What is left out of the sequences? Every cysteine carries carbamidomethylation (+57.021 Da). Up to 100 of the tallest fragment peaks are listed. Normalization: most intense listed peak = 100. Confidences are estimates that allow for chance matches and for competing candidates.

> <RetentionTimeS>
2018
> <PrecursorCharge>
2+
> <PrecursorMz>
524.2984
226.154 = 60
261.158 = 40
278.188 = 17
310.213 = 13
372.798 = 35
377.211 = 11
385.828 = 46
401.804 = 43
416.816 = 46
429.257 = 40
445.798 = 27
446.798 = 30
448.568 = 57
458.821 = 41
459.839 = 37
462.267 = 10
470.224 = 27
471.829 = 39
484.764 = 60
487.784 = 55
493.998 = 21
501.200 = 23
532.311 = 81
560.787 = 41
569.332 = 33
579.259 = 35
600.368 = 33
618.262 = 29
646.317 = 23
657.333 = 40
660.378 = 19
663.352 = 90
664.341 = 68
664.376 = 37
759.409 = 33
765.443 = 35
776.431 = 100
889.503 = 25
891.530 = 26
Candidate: GTILMAISNK
How sure: 0.99
PTMs: none
Calculated mass: 1046.5794 Da
Mass error: +2.7 ppm
Share of listed intensity explained: 28%
Backbone bonds with an ion: 5 of 9
Fragment assignments: 261.16 = y(2)+; 532.31 = y(5)+; 663.35 = y(6)+; 776.43 = y(7)+; 889.50 = y(8)+; 646.32 = y(6)-NH3+; 759.41 = y(7)-NH3+; 429.26 = int ILMA

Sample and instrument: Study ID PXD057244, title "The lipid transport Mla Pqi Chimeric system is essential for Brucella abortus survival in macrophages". Source species: Brucella abortus. Recorded for this sample: material: cell lysate; extract: Strep-tag affinity pull-down of MpcA (MagStrep XT beads). Digest: trypsin. MS/MS acquired on timsTOF Pro.